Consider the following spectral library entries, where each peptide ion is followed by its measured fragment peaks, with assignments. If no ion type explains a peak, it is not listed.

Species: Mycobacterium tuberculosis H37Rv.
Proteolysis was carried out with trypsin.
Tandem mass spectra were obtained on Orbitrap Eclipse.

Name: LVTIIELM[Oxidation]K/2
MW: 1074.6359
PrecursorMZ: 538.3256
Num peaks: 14
129.102 41 y1-H2O
130.086 13 y1-NH3
147.113 20 y1
185.165 100 a2
213.160 30 b2
294.150 18 y2
407.235 18 y3
457.268 13 int. TIIE
536.279 17 y4
585.364 23 y5-CH4SO
649.361 43 y5
698.444 13 y6-CH4SO
799.496 38 y7-CH4SO
863.493 46 y7
Certainty: 99%

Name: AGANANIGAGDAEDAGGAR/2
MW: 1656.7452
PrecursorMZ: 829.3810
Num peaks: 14
175.118 6 y1
186.087 9 int. GAG
314.147 8 b4
368.156 9 b5-NH3
385.181 8 b5
431.237 15 y5
482.202 16 b6-NH3
595.281 11 b7-NH3
746.340 13 y8
918.391 20 y10
989.432 18 y11
1046.451 100 y12
1159.538 19 y13
1273.585 22 y14
Certainty: 99%

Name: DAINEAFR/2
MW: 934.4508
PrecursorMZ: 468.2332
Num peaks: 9
120.081 43 imm(F)
159.076 35 a2
175.119 54 y1
187.071 15 b2
375.202 32 y6 2+
393.225 29 y3
522.267 20 y4
636.312 100 y5
749.387 17 y6
Certainty: 99%

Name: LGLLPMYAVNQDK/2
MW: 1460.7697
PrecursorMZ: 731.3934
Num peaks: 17
129.102 24 y1-H2O
136.075 21 imm(Y)
147.113 13 y1
171.113 16 b2
262.141 10 y2
284.197 63 b3
392.166 17 int. PMY
463.201 32 int. PMYA
487.217 10 y4-NH3
504.242 36 y4
562.269 14 int. PMYAV
603.312 20 y5
674.347 22 y6
722.393 21 prec-H2O 2+
837.411 35 y7
968.448 16 y8
1065.504 100 y9
Certainty: 99%